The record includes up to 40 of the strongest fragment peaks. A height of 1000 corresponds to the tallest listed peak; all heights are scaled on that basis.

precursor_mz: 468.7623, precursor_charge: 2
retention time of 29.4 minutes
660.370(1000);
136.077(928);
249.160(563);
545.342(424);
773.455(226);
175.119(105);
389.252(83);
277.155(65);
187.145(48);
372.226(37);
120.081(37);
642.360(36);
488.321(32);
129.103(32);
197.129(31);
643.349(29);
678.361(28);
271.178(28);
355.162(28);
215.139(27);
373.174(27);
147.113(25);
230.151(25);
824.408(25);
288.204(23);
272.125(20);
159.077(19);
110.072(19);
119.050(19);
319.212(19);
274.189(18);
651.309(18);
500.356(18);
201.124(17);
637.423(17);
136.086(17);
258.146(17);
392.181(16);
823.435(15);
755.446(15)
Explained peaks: no ion series assigned
Best hit: unassigned
Neutral mass: 935.510 Da

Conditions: Digestion of the proteins employed trypsin. Acquisition details: instrument Orbitrap Fusion Lumos, fragmentation HCD.